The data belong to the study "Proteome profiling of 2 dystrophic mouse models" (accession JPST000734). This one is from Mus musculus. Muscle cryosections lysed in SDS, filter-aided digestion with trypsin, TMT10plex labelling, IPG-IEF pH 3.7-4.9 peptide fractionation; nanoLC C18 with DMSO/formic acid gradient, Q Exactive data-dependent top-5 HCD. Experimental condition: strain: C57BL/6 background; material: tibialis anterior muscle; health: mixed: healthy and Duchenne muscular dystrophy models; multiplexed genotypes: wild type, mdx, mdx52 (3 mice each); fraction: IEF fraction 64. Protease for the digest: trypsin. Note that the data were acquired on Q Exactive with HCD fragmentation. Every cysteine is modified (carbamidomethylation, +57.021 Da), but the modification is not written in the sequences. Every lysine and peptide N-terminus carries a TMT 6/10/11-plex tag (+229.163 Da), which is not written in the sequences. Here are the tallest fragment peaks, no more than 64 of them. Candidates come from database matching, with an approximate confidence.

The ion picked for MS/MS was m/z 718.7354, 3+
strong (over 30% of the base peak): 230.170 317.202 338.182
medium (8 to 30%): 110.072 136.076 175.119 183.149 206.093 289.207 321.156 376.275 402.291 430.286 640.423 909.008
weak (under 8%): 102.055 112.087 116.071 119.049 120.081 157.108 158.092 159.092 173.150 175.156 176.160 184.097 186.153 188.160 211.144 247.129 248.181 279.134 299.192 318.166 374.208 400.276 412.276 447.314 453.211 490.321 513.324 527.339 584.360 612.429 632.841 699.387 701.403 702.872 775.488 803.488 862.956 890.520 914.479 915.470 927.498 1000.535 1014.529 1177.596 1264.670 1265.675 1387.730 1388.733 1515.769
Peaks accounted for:
imm E: 102.055
imm R-NH3: 112.087
imm Y: 136.076
y1-H2O+: 157.108
y1-NH3+: 158.092
y1+: 175.119
LP-CO internal: 183.149
LP internal: 211.144
whole tag: 230.170
a1+: 289.207
b1+: 317.202
y2-NH3+: 321.156
y2+: 338.182
PIY internal: 374.208
a2+: 402.291
b2-H2O+: 412.276
b2+: 430.286
y3+: 453.211
b3+: 527.339
a4+: 612.429
y8++: 632.841
b4+: 640.423
KVED internal: 701.403
a5+: 775.488
b5+: 803.488
y12++: 862.956
b6+: 890.520
b12++: 909.008
PEKVED internal: 927.498
y8+: 1264.670
y8+ isotope: 1265.675
Best match: SLPIYSPEKVEDYR (firm, 99%)
Mods: only the fixed ones
Explained intensity: 75%
Bond coverage: 9 of 13
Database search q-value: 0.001
Species: Mus musculus
Neutral mass: 2153.184 Da
Looks chimeric with: SPVADSAGWVDVDKETLQHK (4+), giving y1+ 376.275, b3+ 513.324, b4+ 584.360, b5+ 699.387, b8+ 914.479